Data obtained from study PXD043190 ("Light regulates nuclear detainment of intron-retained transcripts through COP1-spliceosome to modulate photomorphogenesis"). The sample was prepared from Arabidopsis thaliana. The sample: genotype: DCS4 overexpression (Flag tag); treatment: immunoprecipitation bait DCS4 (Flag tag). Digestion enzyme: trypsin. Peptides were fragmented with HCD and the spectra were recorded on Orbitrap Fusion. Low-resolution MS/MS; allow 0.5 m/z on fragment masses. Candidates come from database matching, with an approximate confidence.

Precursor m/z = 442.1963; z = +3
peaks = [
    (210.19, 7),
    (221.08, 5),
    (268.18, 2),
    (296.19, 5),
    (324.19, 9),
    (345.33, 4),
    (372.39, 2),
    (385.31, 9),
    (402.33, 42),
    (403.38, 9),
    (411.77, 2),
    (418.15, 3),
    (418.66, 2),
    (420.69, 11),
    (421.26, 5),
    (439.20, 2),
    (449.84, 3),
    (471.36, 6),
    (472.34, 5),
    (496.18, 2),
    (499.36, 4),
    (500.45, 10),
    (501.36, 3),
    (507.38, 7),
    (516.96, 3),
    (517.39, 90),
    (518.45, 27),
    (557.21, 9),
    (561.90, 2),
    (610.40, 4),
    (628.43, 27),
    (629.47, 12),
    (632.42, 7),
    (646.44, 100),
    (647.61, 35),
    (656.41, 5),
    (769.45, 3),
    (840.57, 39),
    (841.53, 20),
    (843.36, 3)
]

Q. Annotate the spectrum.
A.
- 418.15: y3
- 517.39: y4
- 632.42: y5
- 769.45: y6
- 385.31: y6(2+)
- 449.84: y7(2+)
- 507.38: y8(2+)
- 557.21: y9(2+)

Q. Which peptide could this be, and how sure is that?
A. DPVDEHDVQDR
Confidence in the match: 99%

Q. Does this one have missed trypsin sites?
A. None present.

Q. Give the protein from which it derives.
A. Probable carboxylesterase 4, mitochondrial (CXE4, Q9FX93), residues 255 to 265 (shared; other genes: 3).

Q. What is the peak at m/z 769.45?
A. The ion y6 accounts for m/z 769.45: the last 6 residues (HDVQDR), charge 1+.

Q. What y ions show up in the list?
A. y3, y4, y5, y6, y7, y8 and y9.